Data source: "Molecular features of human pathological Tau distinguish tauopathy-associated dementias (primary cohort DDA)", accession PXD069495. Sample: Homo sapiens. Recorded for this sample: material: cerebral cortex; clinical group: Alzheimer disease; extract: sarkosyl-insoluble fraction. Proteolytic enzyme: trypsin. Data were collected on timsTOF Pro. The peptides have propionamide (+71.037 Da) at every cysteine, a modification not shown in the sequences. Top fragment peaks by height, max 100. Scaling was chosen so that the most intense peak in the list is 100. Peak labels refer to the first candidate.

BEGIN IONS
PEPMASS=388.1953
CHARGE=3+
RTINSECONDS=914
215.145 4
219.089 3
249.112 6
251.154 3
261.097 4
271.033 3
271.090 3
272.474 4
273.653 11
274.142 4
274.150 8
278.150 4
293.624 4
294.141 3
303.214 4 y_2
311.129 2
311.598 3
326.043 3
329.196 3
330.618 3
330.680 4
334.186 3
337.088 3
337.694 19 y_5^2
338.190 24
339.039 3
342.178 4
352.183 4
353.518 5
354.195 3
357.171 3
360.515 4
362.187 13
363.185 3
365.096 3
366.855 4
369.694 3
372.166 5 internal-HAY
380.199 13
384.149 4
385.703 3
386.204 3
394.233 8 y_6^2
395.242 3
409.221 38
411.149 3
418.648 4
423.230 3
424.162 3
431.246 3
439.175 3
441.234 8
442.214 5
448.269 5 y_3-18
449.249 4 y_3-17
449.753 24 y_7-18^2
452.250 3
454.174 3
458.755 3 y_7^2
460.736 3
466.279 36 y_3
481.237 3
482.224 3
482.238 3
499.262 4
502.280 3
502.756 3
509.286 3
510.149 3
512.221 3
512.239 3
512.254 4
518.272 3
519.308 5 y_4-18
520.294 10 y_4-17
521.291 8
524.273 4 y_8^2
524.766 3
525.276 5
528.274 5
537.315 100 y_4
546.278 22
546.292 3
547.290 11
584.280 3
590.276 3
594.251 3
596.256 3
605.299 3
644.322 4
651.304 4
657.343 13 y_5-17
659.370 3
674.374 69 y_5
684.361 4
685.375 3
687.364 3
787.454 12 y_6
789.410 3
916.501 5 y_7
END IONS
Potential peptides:
1. DMEIHAYRK: high
Molecular formula: C50H79N15O15S | Calculated monoisotopic mass: 1161.5601 Da | Mass error: +3.4 ppm | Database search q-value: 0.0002 | Source protein: Prelamin-A/C (LMNA, P02545) | Position in protein: 370-378 | Taxon: Homo sapiens | Cleavage: one end was not made by the enzyme | Residues whose order the peaks leave open: R8-K9